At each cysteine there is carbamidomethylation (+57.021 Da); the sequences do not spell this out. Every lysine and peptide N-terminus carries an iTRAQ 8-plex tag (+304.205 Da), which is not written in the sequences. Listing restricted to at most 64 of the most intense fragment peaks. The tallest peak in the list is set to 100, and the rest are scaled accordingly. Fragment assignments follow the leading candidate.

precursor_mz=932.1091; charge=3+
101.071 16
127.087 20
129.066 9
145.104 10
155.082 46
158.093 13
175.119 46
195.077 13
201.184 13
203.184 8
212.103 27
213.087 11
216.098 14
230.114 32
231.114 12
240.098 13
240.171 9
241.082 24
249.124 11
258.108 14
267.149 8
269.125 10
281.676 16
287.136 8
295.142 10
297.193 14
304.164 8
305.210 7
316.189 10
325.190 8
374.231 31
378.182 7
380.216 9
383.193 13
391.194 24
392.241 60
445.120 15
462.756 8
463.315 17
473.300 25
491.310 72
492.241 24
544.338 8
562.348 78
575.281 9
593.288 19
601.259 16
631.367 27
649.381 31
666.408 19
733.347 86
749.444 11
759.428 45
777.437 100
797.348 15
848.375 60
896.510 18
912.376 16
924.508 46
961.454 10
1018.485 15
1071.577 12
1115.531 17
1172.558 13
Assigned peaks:
b(5) 777.437
y(7)-CH4SO 733.347
b(3) 562.348
b(2) 491.310
b(1) 392.241
y(8)-CH4SO 848.375
b(6) 924.508
y(1) 175.119
int(GP) 155.082
b(5)-H2O 759.428
int(TQ) 230.114
b(4) 649.381
int(GPG) 212.103
b(4)-H2O 631.367
b(2)-H2O 473.300
y(3) 391.194
y(4) 492.241
int(GP-CO) 127.087
y(5) 593.288
a(6) 896.510
a(2) 463.315
y(11)-CH4SO 1115.531
y(8) 912.376
imm. Q 101.071
y(10)-CH4SO 1018.485
y(7) 797.348
int(SQ) 216.098
int(QE) 258.108
y(12)-CH4SO 1172.558
y(1)-NH3 158.093
int(QE-H2O) 240.098
int(PGID) 383.193
int(FT-H2O) 231.114
b(7) 1071.577
a(5) 749.444
int(FT) 249.124
int(FF) 295.142
y(9)-CH4SO 961.454
y(5)-H2O 575.281
b(3)-H2O 544.338
y(2)-NH3 287.136
int(GPGI) 325.190
y(2) 304.164
int(FF-CO) 267.149
tag ion 305.210
Call: SVASQFFTQEEGPGIDGM(ox)TTSER
Confidence: high, 99%
Close rivals: -
PTMs: oxidation on M18
Monoisotopic mass: 2793.3070 Da
Precursor error: -0.5 ppm
Share of listed intensity explained: 82%
Order taken from the database: T8-I15, G17-M18

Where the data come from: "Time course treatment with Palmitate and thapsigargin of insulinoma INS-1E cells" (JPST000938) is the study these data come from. The sample was obtained from Rattus rattus. Sample details: material: INS-1E insulinoma cells; strain: INS-1E. The enzyme used for digestion was trypsin. Note that the data were acquired on LTQ Orbitrap Velos with HCD fragmentation.